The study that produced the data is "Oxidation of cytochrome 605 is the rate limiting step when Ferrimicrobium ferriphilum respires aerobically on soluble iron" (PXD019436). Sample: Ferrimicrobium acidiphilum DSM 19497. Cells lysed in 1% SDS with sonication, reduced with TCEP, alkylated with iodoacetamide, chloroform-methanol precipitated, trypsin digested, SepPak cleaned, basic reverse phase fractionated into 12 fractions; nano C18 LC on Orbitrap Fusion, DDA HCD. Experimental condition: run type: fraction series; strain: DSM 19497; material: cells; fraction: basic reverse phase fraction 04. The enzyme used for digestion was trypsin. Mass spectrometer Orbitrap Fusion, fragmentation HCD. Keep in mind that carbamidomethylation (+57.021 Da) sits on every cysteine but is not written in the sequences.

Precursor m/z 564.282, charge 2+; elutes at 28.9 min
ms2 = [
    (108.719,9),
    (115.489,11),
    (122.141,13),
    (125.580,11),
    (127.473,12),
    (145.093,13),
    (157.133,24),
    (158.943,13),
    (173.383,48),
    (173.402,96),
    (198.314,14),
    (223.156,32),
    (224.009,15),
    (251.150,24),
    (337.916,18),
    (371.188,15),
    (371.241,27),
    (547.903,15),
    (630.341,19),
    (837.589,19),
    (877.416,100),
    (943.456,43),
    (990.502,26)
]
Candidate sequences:
  HLWMHFTR, probability 0.90
Modified residues: none
Intensity explained: 29%
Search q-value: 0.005
Observed mass: 1126.549 Da
Stretches of unproven order: W3-R8
Fragment annotation: a2 at 223.156 | b2 at 251.150 | y6 at 877.416 | y7 at 990.502